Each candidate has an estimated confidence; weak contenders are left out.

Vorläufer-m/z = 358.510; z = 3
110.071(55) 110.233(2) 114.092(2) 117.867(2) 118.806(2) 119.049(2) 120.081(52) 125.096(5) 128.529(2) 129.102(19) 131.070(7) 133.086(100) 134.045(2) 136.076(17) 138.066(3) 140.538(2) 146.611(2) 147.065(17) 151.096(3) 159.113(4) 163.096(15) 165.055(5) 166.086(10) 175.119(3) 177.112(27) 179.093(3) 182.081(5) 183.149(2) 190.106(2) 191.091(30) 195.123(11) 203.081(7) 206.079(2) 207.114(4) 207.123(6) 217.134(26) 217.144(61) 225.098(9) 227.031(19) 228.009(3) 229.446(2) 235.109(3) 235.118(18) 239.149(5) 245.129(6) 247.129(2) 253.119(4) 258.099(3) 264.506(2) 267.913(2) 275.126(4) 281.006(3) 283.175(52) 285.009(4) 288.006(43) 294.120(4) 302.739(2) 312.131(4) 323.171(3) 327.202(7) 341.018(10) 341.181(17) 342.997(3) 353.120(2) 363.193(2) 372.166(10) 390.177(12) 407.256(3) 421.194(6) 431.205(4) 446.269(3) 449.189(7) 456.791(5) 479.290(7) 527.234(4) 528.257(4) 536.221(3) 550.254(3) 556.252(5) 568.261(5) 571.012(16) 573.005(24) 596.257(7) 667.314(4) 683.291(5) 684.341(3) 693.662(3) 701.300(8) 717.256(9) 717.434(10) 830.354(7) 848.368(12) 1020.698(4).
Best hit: KPFSSHHSF
Conf.: 99%
Runners-up: none close
Molecular formula: C50H68N14O13; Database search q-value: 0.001; Measured neutral mass: 1072.508 Da; Residues the ladder does not order: K1-P2
Marked peaks: 110.07 = H immonium | 120.08 = F immonium | 390.18 = y3 | 848.37 = y7 | 166.09 = y1 | 372.17 = y3-18 | 701.30 = y6 | 449.19 = SSHH internal | 830.35 = y7-18 | 596.26 = y5-18 | 683.29 = y6-18 | 556.25 = PFSSH internal | 253.12 = y2 | 312.13 = SSH internal | 527.23 = y4 | 667.31 = b6-17 | 294.12 = SSH-18 internal | 684.34 = b6 | 235.11 = y2-18

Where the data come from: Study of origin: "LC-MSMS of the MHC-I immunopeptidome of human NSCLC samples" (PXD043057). The sample was taken from Homo sapiens. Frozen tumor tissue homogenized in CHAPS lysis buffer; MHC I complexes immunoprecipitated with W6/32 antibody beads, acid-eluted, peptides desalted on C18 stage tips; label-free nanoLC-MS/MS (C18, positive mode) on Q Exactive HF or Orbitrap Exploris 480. Experimental condition: material: lung tumor tissue; clinical group: non-small cell lung carcinoma; extract: MHC class I immunoprecipitation (W6/32), eluted peptides. Undigested sample; no protease applied.